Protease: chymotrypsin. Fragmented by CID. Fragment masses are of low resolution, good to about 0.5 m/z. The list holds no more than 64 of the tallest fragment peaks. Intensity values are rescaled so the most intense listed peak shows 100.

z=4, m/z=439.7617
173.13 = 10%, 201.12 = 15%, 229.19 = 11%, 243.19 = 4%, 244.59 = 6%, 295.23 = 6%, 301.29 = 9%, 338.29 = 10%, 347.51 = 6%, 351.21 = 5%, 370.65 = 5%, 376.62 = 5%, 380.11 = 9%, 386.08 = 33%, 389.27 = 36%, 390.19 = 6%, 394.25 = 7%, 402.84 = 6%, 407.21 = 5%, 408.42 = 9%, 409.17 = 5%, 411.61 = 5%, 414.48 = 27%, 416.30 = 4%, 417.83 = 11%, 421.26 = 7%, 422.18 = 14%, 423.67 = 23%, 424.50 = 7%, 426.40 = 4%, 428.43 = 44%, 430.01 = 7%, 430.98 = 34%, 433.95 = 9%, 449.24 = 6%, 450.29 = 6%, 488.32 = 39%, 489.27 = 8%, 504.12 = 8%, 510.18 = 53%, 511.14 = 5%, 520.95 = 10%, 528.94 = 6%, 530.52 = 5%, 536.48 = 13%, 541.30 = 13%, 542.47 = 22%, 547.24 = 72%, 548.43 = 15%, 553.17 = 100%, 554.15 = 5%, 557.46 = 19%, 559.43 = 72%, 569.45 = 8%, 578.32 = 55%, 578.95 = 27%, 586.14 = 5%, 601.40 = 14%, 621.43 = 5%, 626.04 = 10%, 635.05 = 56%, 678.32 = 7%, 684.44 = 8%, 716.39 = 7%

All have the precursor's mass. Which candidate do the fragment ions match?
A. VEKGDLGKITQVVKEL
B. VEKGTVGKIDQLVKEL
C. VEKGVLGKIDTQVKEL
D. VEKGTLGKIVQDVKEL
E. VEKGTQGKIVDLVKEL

Candidate E. The number of matched b and y ions is 17 for A, 16 for B, 14 for C, 15 for D and 22 for E.

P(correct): 99%
Peaks accounted for: 553.17 [y15+++]; 635.05 [b12++]; 578.32 [b11++]; 510.18 [y14+++]; 488.32 [y4]; 389.27 [y3]; 386.08 [b11+++]; 557.46 [y10++]; 201.12 [a2]; 601.40 [y5]; 229.19 [b2]; 626.04 [b12-H2O++]; 520.95 [b10++]; 408.42 [y7++]; 301.29 [y5++]; 684.44 [b13++]; 569.45 [b11-H2O++]; 489.27 [y4 iso1]; 716.39 [y6]; 390.19 [y3 iso1]; 528.94 [y9++]; 621.43 [y11++]; 243.19 [y2-H2O]